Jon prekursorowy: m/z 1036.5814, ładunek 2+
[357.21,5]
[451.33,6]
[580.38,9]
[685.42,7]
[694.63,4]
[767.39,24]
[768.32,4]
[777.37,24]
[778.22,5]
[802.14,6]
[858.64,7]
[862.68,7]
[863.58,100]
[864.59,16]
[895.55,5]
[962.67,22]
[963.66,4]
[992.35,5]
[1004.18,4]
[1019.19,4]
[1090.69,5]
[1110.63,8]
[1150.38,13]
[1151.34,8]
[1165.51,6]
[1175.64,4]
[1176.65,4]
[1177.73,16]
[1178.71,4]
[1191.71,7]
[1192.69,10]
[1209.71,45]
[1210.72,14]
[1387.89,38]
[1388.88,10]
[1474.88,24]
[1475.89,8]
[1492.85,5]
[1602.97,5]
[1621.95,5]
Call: NEIIQSPISQVPSVEK(tmtpro)
How sure: secure, 99%
Chemical formula: C85[13C]7H155N21[15N]2O30; Theoretical neutral mass: 2071.1486 Da; Matched intensity: 77%; Backbone bonds with an ion: 10 of 15; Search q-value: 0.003; From protein: Zinc finger FYVE domain-containing protein 16 (ZFYVE16, Q7Z3T8); Order not fixed by the main ion series: N1-I3, P7-I8, P12-V14
Ions assigned:
357.21  b3
451.33  y1
580.38  y2 or b5-H2O
685.42  b6
694.63  y10++
802.14  y12++
858.64  y13++
863.58  y5
864.59  y5 isotope
895.55  b8
962.67  y6
963.66  y6 isotope
1090.69  y7
1110.63  b10
1177.73  y8
1178.71  y8 isotope
1191.71  b11-H2O
1192.69  b11-NH3
1209.71  b11
1210.72  b11 isotope
1387.89  y10
1388.88  y10 isotope
1474.88  y11
1492.85  b14
1602.97  y12
1621.95  b15

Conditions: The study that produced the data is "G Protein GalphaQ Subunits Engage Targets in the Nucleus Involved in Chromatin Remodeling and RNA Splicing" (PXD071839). The sample originates from Homo sapiens. Sample conditions: strain: HEK293A; material: cells; extract: streptavidin pulldown of biotinylated proteins; multiplexed conditions: Galphaq(Q209L)-TurboID, Galphaq(wild type)-TurboID, TurboID-CaaX control. The peptides result from digestion with trypsin. Recorded with CID fragmentation (instrument: Orbitrap Fusion). Low-resolution MS/MS; allow 0.5 m/z on fragment masses.